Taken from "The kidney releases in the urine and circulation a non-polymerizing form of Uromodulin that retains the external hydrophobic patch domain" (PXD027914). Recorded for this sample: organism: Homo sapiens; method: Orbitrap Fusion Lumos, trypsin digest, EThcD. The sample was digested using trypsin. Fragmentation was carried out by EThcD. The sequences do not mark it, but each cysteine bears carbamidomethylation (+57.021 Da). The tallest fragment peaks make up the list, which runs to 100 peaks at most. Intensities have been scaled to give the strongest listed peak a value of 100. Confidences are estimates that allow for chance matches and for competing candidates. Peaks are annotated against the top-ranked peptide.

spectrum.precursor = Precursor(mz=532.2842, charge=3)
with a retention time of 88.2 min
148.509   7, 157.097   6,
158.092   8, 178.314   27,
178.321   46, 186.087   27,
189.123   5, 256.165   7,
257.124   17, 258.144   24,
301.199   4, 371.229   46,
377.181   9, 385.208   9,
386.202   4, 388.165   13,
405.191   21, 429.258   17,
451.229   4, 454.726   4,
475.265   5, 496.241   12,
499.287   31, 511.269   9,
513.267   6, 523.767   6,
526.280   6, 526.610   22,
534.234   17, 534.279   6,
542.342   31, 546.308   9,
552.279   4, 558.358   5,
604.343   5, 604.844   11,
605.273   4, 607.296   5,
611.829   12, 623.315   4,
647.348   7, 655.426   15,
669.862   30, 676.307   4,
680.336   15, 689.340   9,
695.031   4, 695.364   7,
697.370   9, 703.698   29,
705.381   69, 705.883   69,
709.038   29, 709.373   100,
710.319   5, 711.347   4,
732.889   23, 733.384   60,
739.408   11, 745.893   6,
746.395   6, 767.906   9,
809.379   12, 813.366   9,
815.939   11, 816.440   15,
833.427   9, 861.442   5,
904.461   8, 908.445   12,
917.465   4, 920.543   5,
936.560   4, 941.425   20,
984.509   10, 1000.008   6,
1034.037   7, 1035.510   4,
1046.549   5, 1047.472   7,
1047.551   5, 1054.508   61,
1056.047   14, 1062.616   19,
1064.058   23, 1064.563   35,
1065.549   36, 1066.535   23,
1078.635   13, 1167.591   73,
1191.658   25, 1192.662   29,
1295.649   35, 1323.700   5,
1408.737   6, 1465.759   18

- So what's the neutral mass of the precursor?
  1593.831 Da, from (m/z − 1.00728) × 3.

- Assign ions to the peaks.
  158.092 a2; 186.087 b2; 189.123 z2+H; 257.124 b3; 301.199 z3; 388.165 b4; 405.191 c4; 429.258 z4; 526.280 precursor-H2O^3; 526.610 precursor-NH3^3; 534.234 c5; 542.342 z5; 558.358 y5; 604.343 y11^2; 605.273 c6; 655.426 z6; 669.862 y12^2; 676.307 c7; 697.370 z13^2; 705.381 y13^2; 705.883 y13^2 13C; 732.889 z14^2; 733.384 c14^2; 813.366 c8; 920.543 z8; 936.560 y8; 941.425 c9; 1054.508 c10; 1062.616 z10; 1078.635 y10; 1167.591 c11; 1191.658 z11; 1192.662 z11+H; 1295.649 c12; 1323.700 z12+H; 1408.737 c13; 1465.759 c14

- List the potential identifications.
  NAAMEAAHQILQLGK - 0.99

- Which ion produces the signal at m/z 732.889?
  The peak at m/z 732.889 comes from z14^2, that is, the last 14 residues (AAMEAAHQILQLGK), charge 2+.

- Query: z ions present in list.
  z3, z4, z5, z6, z8, z10, z11, z13 and z14.